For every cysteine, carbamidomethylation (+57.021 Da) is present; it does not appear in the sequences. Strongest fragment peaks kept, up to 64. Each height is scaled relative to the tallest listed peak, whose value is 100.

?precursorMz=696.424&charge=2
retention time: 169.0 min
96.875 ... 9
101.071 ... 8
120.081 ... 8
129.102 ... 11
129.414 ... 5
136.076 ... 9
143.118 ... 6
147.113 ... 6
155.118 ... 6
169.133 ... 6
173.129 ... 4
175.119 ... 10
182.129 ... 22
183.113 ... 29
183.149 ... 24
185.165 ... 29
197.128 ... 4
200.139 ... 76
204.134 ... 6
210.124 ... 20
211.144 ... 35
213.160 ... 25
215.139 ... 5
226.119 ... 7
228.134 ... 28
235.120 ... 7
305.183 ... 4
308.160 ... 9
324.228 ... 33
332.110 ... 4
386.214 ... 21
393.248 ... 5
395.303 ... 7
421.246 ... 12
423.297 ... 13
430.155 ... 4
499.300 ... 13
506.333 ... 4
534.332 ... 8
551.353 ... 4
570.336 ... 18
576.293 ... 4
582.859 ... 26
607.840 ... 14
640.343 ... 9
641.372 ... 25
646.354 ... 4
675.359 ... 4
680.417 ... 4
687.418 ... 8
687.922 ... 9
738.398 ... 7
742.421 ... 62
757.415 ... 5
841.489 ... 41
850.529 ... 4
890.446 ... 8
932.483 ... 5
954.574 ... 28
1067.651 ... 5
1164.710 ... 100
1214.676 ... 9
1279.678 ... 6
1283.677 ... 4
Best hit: QVPLLVTAALPNR [near certain, 99%]
Modifications: none
Theoretical neutral mass: 1390.8296 Da
Share of listed intensity explained: 73%
Bonds covered: 10 of 12
Order taken from the database: Q1-V2, P11-N12
Peak labels:
1164.710: y11+
200.139: a2+
742.421: y7+
841.489: y8+
211.144: int PL
324.228: int PLL
185.165: int LV-CO
954.574: y9+
228.134: b2+
582.859: y11++
213.160: int LV
641.372: y6+
183.149: int PL-CO
386.214: y3+
210.124: b2-H2O+
570.336: y5+
499.300: y4+
423.297: int VPLL
421.246: y8++
175.119: y1+
687.922: parent-H2O++ iso1
308.160: b3-NH3+
101.071: a1+
687.418: parent-H2O++
534.332: y10++
169.133: int VP-CO
1067.651: y10+
551.353: b5+
197.128: int VP

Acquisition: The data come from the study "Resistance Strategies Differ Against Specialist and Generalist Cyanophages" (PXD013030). Recorded for this sample: organism: Synechococcus; treatment: cyanophage infection. Proteins were proteolysed with trypsin. Spectra from Q Exactive, fragmentation method HCD.